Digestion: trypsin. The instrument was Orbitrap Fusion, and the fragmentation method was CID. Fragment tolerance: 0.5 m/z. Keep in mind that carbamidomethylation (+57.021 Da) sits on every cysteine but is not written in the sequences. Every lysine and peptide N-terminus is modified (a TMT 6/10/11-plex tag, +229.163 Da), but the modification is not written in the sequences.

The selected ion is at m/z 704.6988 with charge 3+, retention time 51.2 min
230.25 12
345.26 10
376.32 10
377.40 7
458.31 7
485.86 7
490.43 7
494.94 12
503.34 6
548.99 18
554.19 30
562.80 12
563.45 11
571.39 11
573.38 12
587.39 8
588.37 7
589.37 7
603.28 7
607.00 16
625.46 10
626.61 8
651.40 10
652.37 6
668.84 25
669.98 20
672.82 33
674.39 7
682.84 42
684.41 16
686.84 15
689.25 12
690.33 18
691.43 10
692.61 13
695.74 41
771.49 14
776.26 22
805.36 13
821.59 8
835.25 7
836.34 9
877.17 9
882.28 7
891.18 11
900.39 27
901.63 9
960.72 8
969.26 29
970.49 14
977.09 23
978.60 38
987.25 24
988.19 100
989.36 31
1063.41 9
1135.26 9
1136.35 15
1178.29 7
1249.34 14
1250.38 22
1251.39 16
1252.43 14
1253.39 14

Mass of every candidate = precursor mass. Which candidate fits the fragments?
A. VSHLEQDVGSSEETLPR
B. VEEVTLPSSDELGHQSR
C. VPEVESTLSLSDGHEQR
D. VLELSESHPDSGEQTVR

D, VLELSESHPDSGEQTVR.

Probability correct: 99%
Peaks accounted for:
988.19  y9
989.36  y9 iso1
969.26  b16++ or b7-H2O
900.39  b6
668.84  b10++
987.25  b7
776.26  y7
607.00  y11++
684.41  b4
771.49  y14++ or b5
805.36  b13++
494.94  y9++
562.80  b8++
689.25  y6
563.45  y10++
571.39  b3
891.18  y8
345.26  y6++
836.34  y15++
882.28  b6-H2O
503.34  y4